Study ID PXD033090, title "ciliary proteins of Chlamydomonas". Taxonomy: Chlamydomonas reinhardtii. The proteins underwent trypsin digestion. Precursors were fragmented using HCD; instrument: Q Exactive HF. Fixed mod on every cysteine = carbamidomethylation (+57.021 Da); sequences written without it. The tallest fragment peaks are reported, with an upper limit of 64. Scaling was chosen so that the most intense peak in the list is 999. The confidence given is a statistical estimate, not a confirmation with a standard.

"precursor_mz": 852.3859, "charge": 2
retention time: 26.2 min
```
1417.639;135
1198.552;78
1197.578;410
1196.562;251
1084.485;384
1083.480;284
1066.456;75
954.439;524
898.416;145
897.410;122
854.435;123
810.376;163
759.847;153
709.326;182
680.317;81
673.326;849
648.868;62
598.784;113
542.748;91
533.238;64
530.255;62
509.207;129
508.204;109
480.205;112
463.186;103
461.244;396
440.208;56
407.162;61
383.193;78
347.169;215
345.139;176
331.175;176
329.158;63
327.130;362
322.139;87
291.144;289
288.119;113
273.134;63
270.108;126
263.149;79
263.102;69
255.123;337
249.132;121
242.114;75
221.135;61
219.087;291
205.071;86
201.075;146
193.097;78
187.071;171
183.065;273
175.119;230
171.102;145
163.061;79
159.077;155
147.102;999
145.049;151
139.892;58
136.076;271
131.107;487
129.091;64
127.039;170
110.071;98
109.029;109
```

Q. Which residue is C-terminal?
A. The residue is arginine (R).

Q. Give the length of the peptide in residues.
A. The peptide is 16 residues long.

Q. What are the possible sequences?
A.
- DATGYLEGSHPDNTAR (99%)

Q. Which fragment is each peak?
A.
- immonium H, 110.07
- immonium Y, 136.08
- a2, 159.08
- y1, 175.12
- b2, 187.07
- b3-H2O, 270.11
- b3, 288.12
- internal-TGY, 322.14
- b4-H2O, 327.13
- b4, 345.14
- y8-H2O++, 440.21
- y4, 461.24
- a5, 480.21
- b5, 508.20
- y10-H2O++, 533.24
- y11++, 598.78
- y6, 673.33
- y12++, 680.32
- y7, 810.38
- y8, 897.41
- y9, 954.44
- y10-NH3, 1066.46
- y10, 1083.48
- y10 isotope, 1084.49
- y11, 1196.56

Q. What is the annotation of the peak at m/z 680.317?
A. Ion y12++ is the peak at m/z 680.317: the last 12 residues (YLEGSHPDNTAR), charge 2+.

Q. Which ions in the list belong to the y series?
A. y1, y4, y6, y7, y8, y9, y10, y11 and y12.

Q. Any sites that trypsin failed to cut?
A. Zero missed sites.

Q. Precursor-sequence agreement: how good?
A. Using the theoretical m/z of 852.3846, one obtains an error of +1.5 ppm.